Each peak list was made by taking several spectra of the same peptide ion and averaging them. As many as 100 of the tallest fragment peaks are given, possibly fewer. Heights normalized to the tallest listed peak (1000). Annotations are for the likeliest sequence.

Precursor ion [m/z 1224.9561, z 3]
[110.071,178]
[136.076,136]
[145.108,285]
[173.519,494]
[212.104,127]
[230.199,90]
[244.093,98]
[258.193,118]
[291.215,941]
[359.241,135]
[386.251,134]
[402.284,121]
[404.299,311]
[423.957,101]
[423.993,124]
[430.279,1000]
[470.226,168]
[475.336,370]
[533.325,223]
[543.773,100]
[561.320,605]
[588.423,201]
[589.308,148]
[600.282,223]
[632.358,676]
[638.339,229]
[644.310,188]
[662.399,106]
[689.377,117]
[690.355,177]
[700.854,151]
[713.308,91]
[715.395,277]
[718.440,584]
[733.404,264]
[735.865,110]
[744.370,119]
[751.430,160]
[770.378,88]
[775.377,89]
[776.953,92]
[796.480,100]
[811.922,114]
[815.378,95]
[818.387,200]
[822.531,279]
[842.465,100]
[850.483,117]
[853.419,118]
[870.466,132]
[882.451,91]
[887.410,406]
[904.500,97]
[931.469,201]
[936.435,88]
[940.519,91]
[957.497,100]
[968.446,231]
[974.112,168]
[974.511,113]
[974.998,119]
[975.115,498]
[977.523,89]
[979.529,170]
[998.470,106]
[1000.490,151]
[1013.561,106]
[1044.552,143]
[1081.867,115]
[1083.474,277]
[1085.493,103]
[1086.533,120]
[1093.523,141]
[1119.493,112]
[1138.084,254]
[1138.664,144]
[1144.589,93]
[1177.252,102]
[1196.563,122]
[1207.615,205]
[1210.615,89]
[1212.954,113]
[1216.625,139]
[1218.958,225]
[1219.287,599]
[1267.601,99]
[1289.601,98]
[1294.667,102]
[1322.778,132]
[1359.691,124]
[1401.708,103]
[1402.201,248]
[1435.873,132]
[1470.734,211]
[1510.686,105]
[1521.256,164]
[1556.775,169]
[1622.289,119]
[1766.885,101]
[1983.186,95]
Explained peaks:
y1 +K(+144.10) 291.215
y2 +I 404.299
y3 +A 475.336
y4 +L 588.423
y6 +PH 822.531
y8 +C(+57.02)R 1138.664
y10 +AI 1322.778
y11 +I 1435.873
y11^2 718.440
y14^2 +QED 904.500
y16^2 +FA 1013.561
y23^2 1402.201
y24^2 +H 1470.734
y25^2 +T 1521.256
y26^2 +A 1556.775
y27^2 +M 1622.289
y27^3 1081.867
b1 +(+144.10)-L 258.193
b2 +T 359.241
b3 +A 430.279
b4 +M 561.320
b5 +A 632.358
b6 +T 733.404
b7 +H 870.466
b8 +S 957.497
b9 +E 1086.533
b9^2 543.773
b11^2 +SN 644.310
b12^2 +L 700.854
b13^2 +S 744.370
b19^2 1119.493
b6-H2O 715.395
b14-H2O^2 815.378
a1 230.199
a3 402.284
a4 533.325
a7 842.465
precursor-H2O^3 1218.958
precursor-NH3^3 1219.287
imm(H) 110.071
tag ion 145.108
Possible identities:
1. (+144.10)-LTAMATHSESNLSC(+57.02)FAQEDIAIC(+57.02)RPHLAIK(+144.10) (confidence 99%)
Molecular formula: C152[13C]6H258N44[15N]2O48S3; Theoretical neutral mass: 3671.8466 Da; Order not shown by the fragments: S10-N11, F15-A16, Q17-D19, A21-I22, C23-R24, P25-H26

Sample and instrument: The sample material stems from Plasmodium falciparum. Fragmentation technique: HCD.